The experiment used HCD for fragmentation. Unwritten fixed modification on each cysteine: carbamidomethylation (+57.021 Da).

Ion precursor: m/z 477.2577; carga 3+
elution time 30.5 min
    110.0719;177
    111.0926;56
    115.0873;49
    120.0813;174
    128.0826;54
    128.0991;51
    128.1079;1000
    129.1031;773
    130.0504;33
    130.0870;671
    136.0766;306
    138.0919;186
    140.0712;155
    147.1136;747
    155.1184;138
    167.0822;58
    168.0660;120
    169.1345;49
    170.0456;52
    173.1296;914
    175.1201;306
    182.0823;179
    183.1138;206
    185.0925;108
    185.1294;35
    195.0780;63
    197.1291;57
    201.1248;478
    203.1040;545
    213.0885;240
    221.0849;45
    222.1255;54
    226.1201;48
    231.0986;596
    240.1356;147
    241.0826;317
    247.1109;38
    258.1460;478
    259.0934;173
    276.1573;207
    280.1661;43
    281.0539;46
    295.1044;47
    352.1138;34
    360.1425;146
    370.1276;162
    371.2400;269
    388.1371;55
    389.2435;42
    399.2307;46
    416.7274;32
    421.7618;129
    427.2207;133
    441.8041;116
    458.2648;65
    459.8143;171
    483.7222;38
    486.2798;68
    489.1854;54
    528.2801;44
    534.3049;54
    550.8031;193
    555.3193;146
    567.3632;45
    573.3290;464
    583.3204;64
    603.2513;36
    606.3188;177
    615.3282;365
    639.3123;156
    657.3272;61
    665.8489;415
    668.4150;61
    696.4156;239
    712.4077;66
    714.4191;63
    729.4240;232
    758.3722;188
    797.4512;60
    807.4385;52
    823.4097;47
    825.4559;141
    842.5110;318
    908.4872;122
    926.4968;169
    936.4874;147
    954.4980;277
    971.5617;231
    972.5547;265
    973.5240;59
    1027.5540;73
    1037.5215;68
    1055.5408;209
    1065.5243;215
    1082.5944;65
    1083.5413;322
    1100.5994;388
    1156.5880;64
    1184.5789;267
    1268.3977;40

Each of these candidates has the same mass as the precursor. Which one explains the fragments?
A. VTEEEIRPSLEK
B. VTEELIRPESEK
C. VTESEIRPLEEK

Candidate A: VTEEEIRPSLEK.

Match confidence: 0.99
Ion assignments: 129.1031 [y1-H2O], 130.0870 [y1-NH3], 147.1136 [y1], 167.0822 [int. PS-H2O], 173.1296 [a2], 183.1138 [b2-H2O], 185.0925 [int. PS], 201.1248 [b2], 203.1040 [int. TE-CO], 213.0885 [int. TE-H2O], 231.0986 [int. TE], 241.0826 [int. EE-H2O], 258.1460 [y2-H2O], 259.0934 [int. EE], 276.1573 [y2], 360.1425 [int. TEE], 370.1276 [int. EEE-H2O], 388.1371 [int. EEE], 389.2435 [y3], 421.7618 [y7++], 427.2207 [int. PSLE], 458.2648 [y4-H2O], 486.2798 [y8++], 489.1854 [int. TEEE], 528.2801 [int. EEIR], 550.8031 [y9++], 555.3193 [y5-H2O], 573.3290 [y5], 606.3188 [y10-H2O++], 615.3282 [y10++], 657.3272 [y11-NH3++], 665.8489 [y11++], 712.4077 [y6-NH3], 729.4240 [y6], 842.5110 [y7], 926.4968 [a8], 936.4874 [b8-H2O], 954.4980 [b8], 971.5617 [y8], 1082.5944 [y9-H2O], 1100.5994 [y9]